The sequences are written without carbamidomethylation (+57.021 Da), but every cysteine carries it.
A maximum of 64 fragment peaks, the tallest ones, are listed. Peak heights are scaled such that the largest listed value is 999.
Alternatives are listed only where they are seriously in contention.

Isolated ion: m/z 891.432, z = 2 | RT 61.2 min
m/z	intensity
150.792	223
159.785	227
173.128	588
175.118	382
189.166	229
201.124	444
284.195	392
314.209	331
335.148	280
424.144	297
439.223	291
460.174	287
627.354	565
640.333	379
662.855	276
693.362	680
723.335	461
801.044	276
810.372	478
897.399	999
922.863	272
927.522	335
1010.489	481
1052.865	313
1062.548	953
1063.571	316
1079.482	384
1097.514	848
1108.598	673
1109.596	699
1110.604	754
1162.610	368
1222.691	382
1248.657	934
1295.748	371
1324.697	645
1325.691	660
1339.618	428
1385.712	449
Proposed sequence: SLLENQSLSSSCESLK
P(correct): 99%
Mods: only the fixed ones | Monoisotopic mass: 1780.8513 Da | Share of listed intensity explained: 28% | Bonds covered: 8 of 15 | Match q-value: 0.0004 | Order not fixed by the main ion series: S1-L2, N5-Q6, S11-K16
Peak annotations:
173.128 a2
201.124 b2
314.209 b3
723.335 y6
810.372 y7
897.399 y8
1010.489 y9
1097.514 y10
1339.618 y12

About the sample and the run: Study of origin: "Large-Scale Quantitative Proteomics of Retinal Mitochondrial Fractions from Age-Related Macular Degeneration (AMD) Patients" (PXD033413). The specimen is from Homo sapiens. Conditions of this sample: material: retinal pigment epithelium, organelle-enriched fraction; clinical group: no AMD (Minnesota Grading System stage 1). The digesting enzyme was trypsin. Data were collected on Orbitrap Fusion Lumos.